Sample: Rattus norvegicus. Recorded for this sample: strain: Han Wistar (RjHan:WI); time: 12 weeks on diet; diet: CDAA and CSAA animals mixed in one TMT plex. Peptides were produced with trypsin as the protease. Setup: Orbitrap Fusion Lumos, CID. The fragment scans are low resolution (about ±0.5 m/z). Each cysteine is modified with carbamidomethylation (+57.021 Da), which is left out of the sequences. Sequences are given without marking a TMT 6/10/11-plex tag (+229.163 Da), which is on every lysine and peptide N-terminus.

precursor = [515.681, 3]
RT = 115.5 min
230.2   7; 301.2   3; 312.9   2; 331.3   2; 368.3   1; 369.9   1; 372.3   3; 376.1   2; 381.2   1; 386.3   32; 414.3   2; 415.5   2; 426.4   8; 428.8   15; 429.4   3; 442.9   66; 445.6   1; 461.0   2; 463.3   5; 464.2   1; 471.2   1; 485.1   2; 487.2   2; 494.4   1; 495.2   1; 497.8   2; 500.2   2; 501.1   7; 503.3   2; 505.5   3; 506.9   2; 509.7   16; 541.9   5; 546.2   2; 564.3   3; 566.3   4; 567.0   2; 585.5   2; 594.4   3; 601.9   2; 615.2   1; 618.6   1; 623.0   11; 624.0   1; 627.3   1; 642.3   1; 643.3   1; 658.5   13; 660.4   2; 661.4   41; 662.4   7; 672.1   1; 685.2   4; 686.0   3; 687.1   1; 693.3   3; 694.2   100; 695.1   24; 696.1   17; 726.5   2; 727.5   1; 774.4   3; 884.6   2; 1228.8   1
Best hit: ALKIPTSK [tentative] / AIKLPTSK [tentative]
Observed mass: 1544.021 Da
Ions assigned (top candidate): b4++ (442.9), y4+ (661.4), a2+ (386.3), p-H2O+++ (509.7), y7++ (623.0), y4+ 13C (662.4), y2+ (463.3), b6++ (541.9), y6++ (566.3), y5+ (774.4), b1+ (301.2), y3+ (564.3), y1+ (376.1), b2+ (414.3), b7++ (585.5), b4+ (884.6), y2+ 13C (464.2)